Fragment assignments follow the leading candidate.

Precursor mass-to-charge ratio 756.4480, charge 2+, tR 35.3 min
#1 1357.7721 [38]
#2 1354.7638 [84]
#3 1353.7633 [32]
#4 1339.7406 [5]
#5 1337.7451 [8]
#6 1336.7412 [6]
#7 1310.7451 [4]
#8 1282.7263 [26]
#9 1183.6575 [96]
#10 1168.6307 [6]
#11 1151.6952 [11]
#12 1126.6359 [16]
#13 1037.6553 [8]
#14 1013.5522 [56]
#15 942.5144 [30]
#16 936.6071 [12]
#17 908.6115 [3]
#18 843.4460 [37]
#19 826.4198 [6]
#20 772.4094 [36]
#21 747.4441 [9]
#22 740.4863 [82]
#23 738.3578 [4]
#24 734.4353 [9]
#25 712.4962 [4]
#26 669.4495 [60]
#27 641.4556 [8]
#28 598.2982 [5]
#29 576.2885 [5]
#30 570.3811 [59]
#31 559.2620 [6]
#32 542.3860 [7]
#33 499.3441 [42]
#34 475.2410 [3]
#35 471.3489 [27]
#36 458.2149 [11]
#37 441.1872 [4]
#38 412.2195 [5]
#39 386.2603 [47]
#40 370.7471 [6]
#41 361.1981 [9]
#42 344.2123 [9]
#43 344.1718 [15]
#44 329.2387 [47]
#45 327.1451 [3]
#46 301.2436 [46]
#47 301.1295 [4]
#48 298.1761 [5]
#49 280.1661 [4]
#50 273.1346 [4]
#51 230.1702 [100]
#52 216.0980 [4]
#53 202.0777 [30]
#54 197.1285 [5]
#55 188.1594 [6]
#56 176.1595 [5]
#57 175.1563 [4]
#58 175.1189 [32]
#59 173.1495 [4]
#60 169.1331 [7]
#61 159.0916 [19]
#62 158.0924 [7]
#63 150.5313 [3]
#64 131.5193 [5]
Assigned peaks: 158.0924 is y1-NH3 | 159.0916 is imm W | 169.1331 is internal PV-CO | 175.1189 is y1 | 197.1285 is internal PV | 216.0980 is internal TN | 230.1702 is intact tag | 273.1346 is internal NW-CO | 280.1661 is internal PVT-H2O | 298.1761 is internal PVT | 301.1295 is internal NW | 301.2436 is a1 | 329.2387 is b1 | 344.1718 is y2-NH3 | 361.1981 is y2 | 386.2603 is b2 | 412.2195 is internal PVTN | 458.2149 is y3-NH3 | 471.3489 is a3 | 475.2410 is y3 | 499.3441 is b3 | 542.3860 is a4 | 559.2620 is y4-NH3 | 570.3811 is b4 | 576.2885 is y4 | 598.2982 is internal PVTNW | 641.4556 is a5 | 669.4495 is b5 | 712.4962 is a6 | 740.4863 is b6 | 747.4441 is p-H2O 2+ | 772.4094 is y6 | 826.4198 is y7-NH3 | 843.4460 is y7 | 908.6115 is a8 | 936.6071 is b8 | 942.5144 is y8 | 1013.5522 is y9 | 1037.6553 is b9 | 1126.6359 is y10 | 1151.6952 is b10 | 1183.6575 is y11
Peptide candidates: {"(+229.16)-VGIAVAPVTNWR": "99%"}
Explained intensity: 77%; Source protein: S9 family peptidase (EU348_14890, A0A411DPV5); Location: 598-609; Measured neutral mass: 1510.881 Da

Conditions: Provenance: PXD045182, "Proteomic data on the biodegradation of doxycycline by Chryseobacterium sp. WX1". Derived from Chryseobacterium sp. P567. Conditions of this sample: strain: WX1; material: cells; time: 24 h; medium: doxycycline degradation medium. The protein sample was treated with trypsin for digestion. Fragmentation: HCD; instrument: Orbitrap Exploris 480.